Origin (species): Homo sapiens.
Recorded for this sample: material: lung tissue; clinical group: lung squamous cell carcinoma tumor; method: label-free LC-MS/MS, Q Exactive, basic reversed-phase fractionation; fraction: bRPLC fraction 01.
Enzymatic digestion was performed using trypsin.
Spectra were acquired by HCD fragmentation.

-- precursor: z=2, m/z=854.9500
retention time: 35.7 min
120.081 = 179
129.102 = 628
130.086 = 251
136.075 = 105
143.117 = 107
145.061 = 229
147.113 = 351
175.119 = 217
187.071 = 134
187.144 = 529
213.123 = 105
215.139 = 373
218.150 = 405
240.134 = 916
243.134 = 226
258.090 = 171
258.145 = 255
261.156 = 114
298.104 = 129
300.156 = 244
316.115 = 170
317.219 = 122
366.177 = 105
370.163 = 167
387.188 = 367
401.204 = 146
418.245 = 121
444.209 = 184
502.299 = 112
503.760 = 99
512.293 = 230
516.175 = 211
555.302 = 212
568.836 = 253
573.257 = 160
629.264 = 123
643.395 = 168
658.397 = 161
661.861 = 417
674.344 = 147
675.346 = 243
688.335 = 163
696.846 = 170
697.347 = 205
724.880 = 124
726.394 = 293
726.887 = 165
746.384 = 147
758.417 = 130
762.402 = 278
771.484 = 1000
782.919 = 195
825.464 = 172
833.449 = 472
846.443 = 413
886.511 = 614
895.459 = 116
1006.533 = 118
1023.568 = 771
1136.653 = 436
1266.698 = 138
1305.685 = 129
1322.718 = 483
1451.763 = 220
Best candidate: (carb)-TLEGELHDLRGQVAK
Probability: 99%
Could also be: none in contention
Mods: carbamylation on the N-terminus
Chemical formula: C72H121N23O25
Mass error: -2.9 ppm
Intensity explained: 69%
Bond coverage: 13 of 14
Protein's organism: Homo sapiens
Residues the ladder does not order: G11-Q12
Matched peaks: 129.102 -> y1-H2O; 130.086 -> y1-NH3; 145.061 -> b1; 147.113 -> y1; 187.071 -> internal EG; 215.139 -> internal LE-CO; 218.150 -> y2; 240.134 -> b2-H2O; 243.134 -> internal LE; 258.145 -> b2; 298.104 -> internal EGE-H2O; 300.156 -> internal LEG; 316.115 -> internal EGE; 317.219 -> y3; 366.177 -> internal LHD; 387.188 -> b3; 444.209 -> b4; 502.299 -> y5; 512.293 -> y9^2+; 568.836 -> y10^2+; 573.257 -> b5; 658.397 -> y6; 661.861 -> y12^2+; 688.335 -> b12-NH3^2+; 696.846 -> b12^2+; 697.347 -> b12^2+ isotope; 746.384 -> b13^2+; 771.484 -> y7; 782.919 -> y14^2+; 846.443 -> precursor-NH3^2+; 886.511 -> y8; 1006.533 -> y9-NH3; 1023.568 -> y9; 1136.653 -> y10; 1305.685 -> y12-NH3; 1322.718 -> y12; 1451.763 -> y13